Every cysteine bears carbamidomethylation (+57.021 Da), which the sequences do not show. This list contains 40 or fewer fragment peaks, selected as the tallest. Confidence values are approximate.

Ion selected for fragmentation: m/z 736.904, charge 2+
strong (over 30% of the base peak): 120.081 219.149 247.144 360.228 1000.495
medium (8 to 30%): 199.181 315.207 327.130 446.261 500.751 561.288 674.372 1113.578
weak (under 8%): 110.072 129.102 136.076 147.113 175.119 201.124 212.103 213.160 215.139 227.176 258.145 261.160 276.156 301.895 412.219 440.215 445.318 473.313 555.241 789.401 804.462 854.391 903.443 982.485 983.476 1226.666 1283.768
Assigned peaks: 247.144 b2+ | 1000.495 y9+ | 360.228 b3+ | 219.149 a2+ | 120.081 immonium F | 561.288 y5+ | 446.261 y4+ | 500.751 y9++ | 674.372 y6+ | 1113.578 y10+ | 327.130 internal PND | 199.181 internal LL-CO | 982.485 y9-H2O+ | 1226.666 y11+ | 903.443 y8+ | 789.401 y7+ | 983.476 y9-NH3+ | 440.215 internal LPND | 227.176 internal LL | 147.113 y1+ | 445.318 a4+ | 213.160 internal VL | 258.145 y2-H2O+ | 555.241 internal PNDID | 129.102 y1-H2O+ | 212.103 internal PN | 276.156 y2+ | 473.313 b4+
Ranked matches:
1) FVLLPNDIDGLEK [confident]
Modified residues: none
Molecular formula: C68H109N15O21
Species: Homo sapiens
Measured neutral mass: 1471.793 Da

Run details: Sample species: Homo sapiens. Conditions of this sample: material: saliva; clinical group: healthy; fraction: 3. The technique used to fragment the peptides was HCD.